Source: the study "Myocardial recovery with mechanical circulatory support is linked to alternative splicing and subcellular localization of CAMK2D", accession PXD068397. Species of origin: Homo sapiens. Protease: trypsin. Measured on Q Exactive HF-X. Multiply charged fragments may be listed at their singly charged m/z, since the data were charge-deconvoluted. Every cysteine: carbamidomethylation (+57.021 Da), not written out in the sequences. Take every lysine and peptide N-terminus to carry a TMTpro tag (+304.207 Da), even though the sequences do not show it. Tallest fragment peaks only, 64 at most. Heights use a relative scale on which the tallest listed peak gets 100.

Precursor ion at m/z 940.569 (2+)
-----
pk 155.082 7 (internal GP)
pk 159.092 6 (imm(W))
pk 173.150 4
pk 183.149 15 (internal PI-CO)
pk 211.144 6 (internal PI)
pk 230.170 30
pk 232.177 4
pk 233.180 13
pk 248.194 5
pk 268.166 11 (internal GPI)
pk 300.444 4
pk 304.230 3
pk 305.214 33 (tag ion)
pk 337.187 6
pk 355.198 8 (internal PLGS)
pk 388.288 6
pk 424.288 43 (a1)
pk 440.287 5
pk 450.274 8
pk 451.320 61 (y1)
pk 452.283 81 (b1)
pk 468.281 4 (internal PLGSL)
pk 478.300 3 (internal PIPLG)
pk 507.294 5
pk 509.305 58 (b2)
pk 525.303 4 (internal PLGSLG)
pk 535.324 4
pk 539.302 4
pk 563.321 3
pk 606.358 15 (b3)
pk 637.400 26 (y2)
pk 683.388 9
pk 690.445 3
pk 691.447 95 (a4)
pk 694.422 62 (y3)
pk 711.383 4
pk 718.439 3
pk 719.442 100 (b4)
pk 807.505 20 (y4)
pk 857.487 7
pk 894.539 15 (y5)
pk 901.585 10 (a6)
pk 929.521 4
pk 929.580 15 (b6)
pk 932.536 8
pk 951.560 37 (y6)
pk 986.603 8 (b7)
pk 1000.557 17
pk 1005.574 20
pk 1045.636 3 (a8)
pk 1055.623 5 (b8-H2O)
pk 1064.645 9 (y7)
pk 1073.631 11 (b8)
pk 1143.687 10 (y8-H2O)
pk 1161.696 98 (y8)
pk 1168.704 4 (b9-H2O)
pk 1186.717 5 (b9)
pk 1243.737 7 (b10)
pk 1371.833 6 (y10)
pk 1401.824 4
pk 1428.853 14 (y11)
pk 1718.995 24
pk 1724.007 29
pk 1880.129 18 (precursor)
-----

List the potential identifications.
FGPIPLGSLGWK
Confidence in the match: very strong, 99%

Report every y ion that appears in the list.
y1, y2, y3, y4, y5, y6, y7, y8, y10 and y11.

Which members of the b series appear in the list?
b1, b2, b3, b4, b6, b7, b8, b9 and b10.

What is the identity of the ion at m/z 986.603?
The ion b7 accounts for m/z 986.603: the first 7 residues (FGPIPLG), charge 1+.

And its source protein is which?
NADH dehydrogenase [ubiquinone] 1 alpha subcomplex subunit 9, mitochondrial (NDUFA9, Q16795), residues 223 to 234.